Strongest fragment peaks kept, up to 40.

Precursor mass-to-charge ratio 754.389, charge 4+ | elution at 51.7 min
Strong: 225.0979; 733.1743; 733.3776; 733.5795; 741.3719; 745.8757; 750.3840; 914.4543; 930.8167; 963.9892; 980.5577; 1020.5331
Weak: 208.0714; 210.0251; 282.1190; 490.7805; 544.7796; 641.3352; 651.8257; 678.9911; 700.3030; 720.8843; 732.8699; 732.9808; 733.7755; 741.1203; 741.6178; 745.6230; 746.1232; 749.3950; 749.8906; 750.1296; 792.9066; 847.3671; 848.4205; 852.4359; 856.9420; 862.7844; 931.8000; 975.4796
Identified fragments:
| m/z | ion |
|---|---|
| 225.0979 | b(2) |
| 930.8167 | y(25)+++ |
| 980.5577 | y(8) |
| 914.4543 | y(16)++ |
| 963.9892 | y(17)++ |
| 1020.5331 | y(18)++ |
| 750.3840 | prec-NH3++++ 13C |
| 847.3671 | b(8) |
| 700.3030 | b(7) |
| 856.9420 | y(15)++ |
| 749.8906 | y(13)++ 13C |
| 749.3950 | y(13)++ |
| 544.7796 | b(10)++ |
| 750.1296 | prec-NH3++++ |
| 848.4205 | y(15)-NH3++ |
| 792.9066 | y(14)++ |
| 282.1190 | b(3) |
| 678.9911 | b(19)+++ |
| 651.8257 | b(12)++ |
| 720.8843 | y(12)++ |
| 862.7844 | y(23)+++ |
| 490.7805 | y(8)++ |
Peptide call: SHGFAAEFKLVDQSGPPHEPKFVYQAK
Chance of being right: 0.90
Modifications: none
Calculated monoisotopic mass: 3013.5086 Da
Bonds covered: 13 of 26
Protein: Double-stranded RNA-specific adenosine deaminase (ADAR, P55265)
Taxon: Homo sapiens
Observed mass: 3013.527 Da
Stretches of unproven order: S1-H2, A5-E7, P16-E19, P20-K27

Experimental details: This sample is of Homo sapiens origin. Transduced HEK-293T cells lysed in 1% NP-40; anti-FLAG or anti-MYC immunoprecipitation, urea wash and 8 M urea elution; LC-MS/MS on Q Exactive, searched as human isoforms database. Recorded for this sample: strain: HEK-293T; material: cells. The digesting enzyme was trypsin. Setup: Q Exactive, HCD.